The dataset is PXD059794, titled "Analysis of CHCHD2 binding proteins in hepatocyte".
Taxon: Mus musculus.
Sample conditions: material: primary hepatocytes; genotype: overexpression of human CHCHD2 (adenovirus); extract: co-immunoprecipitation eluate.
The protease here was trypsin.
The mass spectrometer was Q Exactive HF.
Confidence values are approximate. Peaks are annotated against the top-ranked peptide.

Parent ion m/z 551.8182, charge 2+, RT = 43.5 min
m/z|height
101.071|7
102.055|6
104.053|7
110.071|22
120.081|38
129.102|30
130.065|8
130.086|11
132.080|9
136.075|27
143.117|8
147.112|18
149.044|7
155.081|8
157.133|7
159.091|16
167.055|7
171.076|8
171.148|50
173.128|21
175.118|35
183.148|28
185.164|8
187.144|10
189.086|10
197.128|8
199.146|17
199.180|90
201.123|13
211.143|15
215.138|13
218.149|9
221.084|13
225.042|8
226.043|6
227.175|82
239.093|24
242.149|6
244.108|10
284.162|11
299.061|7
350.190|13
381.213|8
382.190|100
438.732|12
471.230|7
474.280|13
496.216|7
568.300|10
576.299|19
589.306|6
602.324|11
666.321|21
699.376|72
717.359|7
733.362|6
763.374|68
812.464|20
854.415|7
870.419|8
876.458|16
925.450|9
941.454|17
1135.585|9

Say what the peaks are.
175.12 -> y1, 496.22 -> y4, 666.32 -> y6, 763.37 -> y7, 382.19 -> y7(2+), 876.46 -> y8, 438.73 -> y8(2+), 227.18 -> b2, 602.32 -> y6-CH4SO, 699.38 -> y7-CH4SO, 350.19 -> y7-CH4SO(2+), 812.46 -> y8-CH4SO, 199.18 -> a2, 104.05 -> immonium M

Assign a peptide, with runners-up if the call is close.
LILPGLM(+15.99)SSR, 99%

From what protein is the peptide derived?
Methanethiol oxidase (Selenbp2, A0A0R4J135), residues 94 to 103.

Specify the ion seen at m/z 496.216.
m/z 496.216 corresponds to y4, i.e. the last 4 residues (MSSR), charge 1+.